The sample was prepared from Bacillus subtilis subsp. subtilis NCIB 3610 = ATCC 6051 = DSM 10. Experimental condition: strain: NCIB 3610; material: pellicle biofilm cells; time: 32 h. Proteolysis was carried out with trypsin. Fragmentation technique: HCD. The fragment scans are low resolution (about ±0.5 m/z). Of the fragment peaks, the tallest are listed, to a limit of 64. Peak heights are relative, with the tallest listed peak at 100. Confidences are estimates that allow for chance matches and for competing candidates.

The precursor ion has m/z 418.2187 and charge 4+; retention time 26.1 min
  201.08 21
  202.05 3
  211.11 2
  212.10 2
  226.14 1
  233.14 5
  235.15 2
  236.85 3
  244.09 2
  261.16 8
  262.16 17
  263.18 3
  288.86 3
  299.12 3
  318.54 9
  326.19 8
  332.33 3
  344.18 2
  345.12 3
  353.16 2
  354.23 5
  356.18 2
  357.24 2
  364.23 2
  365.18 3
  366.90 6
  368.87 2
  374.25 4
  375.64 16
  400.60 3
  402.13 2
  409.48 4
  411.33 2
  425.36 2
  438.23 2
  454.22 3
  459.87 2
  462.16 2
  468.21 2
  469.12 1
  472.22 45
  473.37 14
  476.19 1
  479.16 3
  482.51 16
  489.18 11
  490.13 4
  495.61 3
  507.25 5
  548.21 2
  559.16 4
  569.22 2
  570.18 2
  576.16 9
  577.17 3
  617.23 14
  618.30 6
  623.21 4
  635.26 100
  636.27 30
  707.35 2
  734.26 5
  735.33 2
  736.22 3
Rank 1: KQIGVHSVNMPNSMK
Confidence: very high
PTMs: none
Elemental formula: C70H120N22O21S2
Theoretical neutral mass: 1668.8440 Da
Intensity explained: 23%
Bonds covered: 7 of 14
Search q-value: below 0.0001
Observed mass: 1668.846 Da
Peak identities:
472.22: y13+++
482.51: b9++
375.64: b7++
576.16: y5
261.16: y2-NH3
479.16: y4
577.17: y5 M+1
365.18: y3
425.36: b8++